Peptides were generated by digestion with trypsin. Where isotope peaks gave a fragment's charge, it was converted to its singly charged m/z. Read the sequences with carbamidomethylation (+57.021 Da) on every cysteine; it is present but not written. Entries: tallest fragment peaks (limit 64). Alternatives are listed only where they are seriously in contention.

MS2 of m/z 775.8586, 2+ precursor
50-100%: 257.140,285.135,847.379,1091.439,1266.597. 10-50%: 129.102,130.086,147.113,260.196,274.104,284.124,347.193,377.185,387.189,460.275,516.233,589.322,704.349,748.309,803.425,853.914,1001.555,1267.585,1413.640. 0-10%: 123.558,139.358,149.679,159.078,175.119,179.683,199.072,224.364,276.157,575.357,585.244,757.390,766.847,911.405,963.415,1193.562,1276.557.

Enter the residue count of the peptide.
The peptide is 13 residues long.

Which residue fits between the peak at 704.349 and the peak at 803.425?
The separation is 99.076, consistent with valine (V) at residue mass 99.068.

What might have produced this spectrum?
HFGENYVN[+0.9840]ELAEK
Estimated probability: 98%
Alternatives: none

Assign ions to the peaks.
{"y1-H2O": 129.102, "y1-NH3": 130.086, "y1": 147.113, "a2": 257.140, "y2": 276.157, "b2": 285.135, "y3": 347.193, "internal NYV": 377.185, "y4": 460.275, "b5": 585.244, "y5": 589.322, "y6": 704.349, "b6": 748.309, "precursor-H2O++": 766.847, "y7": 803.425, "b7": 847.379, "b9": 1091.439, "y11": 1266.597, "y12": 1413.640}

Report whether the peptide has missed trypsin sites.
No missed cleavages.

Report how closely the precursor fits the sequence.
Compared with the calculated m/z (775.8597), the error amounts to -1.4 ppm.

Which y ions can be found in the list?
y1, y2, y3, y4, y5, y6, y7, y11 and y12.